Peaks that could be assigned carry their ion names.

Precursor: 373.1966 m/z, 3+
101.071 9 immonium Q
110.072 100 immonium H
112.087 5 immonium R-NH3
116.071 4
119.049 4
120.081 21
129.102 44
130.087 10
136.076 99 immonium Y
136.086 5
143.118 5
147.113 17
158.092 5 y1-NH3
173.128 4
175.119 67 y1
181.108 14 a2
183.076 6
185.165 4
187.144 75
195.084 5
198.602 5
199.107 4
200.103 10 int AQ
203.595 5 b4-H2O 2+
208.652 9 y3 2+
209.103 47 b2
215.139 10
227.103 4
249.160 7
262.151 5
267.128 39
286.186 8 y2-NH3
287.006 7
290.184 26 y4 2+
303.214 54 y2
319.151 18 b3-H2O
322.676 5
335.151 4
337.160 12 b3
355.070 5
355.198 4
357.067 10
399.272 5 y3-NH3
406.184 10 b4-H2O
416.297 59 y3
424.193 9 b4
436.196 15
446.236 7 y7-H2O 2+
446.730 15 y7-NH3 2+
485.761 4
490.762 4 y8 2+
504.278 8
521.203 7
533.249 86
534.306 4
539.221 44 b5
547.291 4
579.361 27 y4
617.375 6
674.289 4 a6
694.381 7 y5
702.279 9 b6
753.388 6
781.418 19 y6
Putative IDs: {"HAQSDYLKR": 0.99}
Calculated monoisotopic mass: 1116.5676 Da | Precursor mass error: +0.3 ppm | Backbone bonds with an ion: 8 of 8 | From protein: Syntaxin-16 (Stx16, Q8BVI5) | Taxon: Mus musculus | Observed mass: 1116.568 Da | Order taken from the database: none

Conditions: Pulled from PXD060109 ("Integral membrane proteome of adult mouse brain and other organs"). Source organism: Mus musculus. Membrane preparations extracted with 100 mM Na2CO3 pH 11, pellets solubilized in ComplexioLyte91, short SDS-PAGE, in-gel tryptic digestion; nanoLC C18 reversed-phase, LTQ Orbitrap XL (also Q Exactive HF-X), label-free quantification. Sample details: genotype: wild type; material: forebrain; extract: integral membrane fraction (carbonate-extracted); time: adult. Proteins were proteolysed with trypsin.